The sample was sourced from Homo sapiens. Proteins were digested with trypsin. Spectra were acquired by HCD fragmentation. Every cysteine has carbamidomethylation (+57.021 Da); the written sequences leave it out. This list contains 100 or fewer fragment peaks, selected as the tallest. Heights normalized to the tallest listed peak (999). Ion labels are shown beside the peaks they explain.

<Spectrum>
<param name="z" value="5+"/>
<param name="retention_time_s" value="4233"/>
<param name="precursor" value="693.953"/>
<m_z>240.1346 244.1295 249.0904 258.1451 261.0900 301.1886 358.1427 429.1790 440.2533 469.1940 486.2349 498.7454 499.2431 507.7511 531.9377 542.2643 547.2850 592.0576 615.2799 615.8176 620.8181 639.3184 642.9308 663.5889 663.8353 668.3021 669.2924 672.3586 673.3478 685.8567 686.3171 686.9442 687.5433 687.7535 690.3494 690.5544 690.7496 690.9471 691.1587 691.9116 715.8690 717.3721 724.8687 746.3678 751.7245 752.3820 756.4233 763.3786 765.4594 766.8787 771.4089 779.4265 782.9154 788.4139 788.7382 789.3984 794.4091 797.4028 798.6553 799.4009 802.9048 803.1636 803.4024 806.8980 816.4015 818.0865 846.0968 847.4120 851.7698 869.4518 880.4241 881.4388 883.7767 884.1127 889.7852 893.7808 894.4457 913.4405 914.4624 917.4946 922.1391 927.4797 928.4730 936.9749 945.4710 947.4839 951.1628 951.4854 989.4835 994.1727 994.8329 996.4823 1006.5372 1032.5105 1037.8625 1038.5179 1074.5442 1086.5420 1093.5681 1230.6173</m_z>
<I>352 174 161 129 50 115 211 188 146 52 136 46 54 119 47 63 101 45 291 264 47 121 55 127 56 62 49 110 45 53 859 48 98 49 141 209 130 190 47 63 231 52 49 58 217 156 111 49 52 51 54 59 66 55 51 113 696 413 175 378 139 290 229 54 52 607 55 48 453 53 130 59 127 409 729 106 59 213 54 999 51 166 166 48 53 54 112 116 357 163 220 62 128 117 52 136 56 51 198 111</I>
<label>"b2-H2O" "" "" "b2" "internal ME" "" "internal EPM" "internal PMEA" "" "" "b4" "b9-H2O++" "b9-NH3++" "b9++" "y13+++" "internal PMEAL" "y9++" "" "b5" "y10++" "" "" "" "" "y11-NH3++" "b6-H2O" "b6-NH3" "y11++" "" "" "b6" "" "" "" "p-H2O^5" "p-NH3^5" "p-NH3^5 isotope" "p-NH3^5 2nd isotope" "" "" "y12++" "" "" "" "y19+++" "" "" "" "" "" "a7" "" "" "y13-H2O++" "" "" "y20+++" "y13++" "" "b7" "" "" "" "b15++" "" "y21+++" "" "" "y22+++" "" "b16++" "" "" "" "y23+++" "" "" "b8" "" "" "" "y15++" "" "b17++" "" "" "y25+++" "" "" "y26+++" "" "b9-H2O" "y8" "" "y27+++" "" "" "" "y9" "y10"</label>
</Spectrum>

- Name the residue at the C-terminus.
  Lysine, K.

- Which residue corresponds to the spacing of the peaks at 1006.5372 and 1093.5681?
  The spacing comes out at 87.0309. That corresponds to serine (S), residue mass 87.0320.

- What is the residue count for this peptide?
  The peptide has 30 residues.

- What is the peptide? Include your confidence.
  KEPMEALNTAQGARDFIYSLHSTERSCLLK (very high, 99%)

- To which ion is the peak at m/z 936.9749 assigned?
  The identity of the m/z 936.9749 peak is b17++: the first 17 residues (KEPMEALNTAQGARDFI), charge 2+.